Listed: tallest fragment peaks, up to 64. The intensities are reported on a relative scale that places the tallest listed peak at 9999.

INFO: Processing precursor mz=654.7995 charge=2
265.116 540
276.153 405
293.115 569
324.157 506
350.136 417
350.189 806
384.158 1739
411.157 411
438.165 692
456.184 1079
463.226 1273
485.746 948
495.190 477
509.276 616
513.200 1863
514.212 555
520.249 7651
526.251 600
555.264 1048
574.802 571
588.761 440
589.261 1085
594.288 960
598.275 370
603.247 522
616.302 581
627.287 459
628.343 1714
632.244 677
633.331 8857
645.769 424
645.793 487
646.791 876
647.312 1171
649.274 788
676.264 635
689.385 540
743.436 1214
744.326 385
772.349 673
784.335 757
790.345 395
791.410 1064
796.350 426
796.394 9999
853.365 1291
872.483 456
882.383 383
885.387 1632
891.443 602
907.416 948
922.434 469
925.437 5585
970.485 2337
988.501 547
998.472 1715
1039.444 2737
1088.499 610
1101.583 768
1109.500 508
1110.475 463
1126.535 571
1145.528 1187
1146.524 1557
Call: YGYEYLGNSSR (99%)
Modified residues: none
Monoisotopic mass: 1307.5782 Da
Explained intensity: 54%
Cleavages seen: 7 of 10
Observed mass: 1307.584 Da
Fragment assignments:
265.116 540 internal YE-CO
276.153 405 ?
293.115 569 internal YE
324.157 506 ?
350.136 417 internal GYE
350.189 806 ?
384.158 1739 b3
411.157 411 ?
438.165 692 ?
456.184 1079 ?
463.226 1273 y4
485.746 948 ?
495.190 477 b4-H2O
509.276 616 ?
513.200 1863 b4
514.212 555 ?
520.249 7651 y5
526.251 600 ?
555.264 1048 ?
574.802 571 ?
588.761 440 ?
589.261 1085 ?
594.288 960 ?
598.275 370 ?
603.247 522 ?
616.302 581 y6-NH3
627.287 459 ?
628.343 1714 ?
632.244 677 ?
633.331 8857 y6
645.769 424 ?
645.793 487 precursor-H2O²⁺
646.791 876 ?
647.312 1171 ?
649.274 788 ?
676.264 635 b5
689.385 540 ?
743.436 1214 ?
744.326 385 ?
772.349 673 ?
784.335 757 ?
790.345 395 ?
791.410 1064 ?
796.350 426 ?
796.394 9999 y7
853.365 1291 ?
872.483 456 ?
882.383 383 ?
885.387 1632 ?
891.443 602 ?
907.416 948 y8-H2O
922.434 469 ?
925.437 5585 y8
970.485 2337 ?
988.501 547 ?
998.472 1715 ?
1039.444 2737 ?
1088.499 610 y9
1101.583 768 ?
1109.500 508 ?
1110.475 463 ?
1126.535 571 ?
1145.528 1187 y10
1146.524 1557 y10 M+1

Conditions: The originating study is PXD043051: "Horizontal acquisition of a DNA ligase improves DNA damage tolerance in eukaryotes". This one is from Adineta vaga. Experimental condition: material: whole animal soluble protein extract. The protein sample was treated with trypsin for digestion. Which instrument? timsTOF Pro.